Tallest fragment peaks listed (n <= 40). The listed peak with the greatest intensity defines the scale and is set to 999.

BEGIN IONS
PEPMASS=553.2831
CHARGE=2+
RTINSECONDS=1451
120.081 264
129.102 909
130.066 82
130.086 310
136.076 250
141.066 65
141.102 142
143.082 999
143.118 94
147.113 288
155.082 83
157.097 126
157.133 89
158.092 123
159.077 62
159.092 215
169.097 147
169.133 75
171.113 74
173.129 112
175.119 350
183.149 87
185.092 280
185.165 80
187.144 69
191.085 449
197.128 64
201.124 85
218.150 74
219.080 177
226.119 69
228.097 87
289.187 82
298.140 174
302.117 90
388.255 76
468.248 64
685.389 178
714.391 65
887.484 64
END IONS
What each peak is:
147.113  y1
218.150  y2
289.187  y3
388.255  y4
685.389  y7
887.484  y9
219.080  b2
129.102  y1-H2O
130.086  y1-NH3
201.124  y2-NH3
155.082  b2-CH4SO
302.117  b3-H2O
191.085  a2
298.140  int(PAE)
468.248  int(PAEVA)
Matches:
1. AM[Oxidation]TTPAEVAAK (75%)
2. SMTTPAEVAAK (15%)
Another sequence also explains some of the peaks.

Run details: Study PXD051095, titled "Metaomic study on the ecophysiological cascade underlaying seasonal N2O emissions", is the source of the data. Experimental condition: organism: wastewater treatment plant microbial community; extract: total protein, tryptic peptides. Enzyme: trypsin. Data were collected with HCD fragmentation on Q Exactive Plus.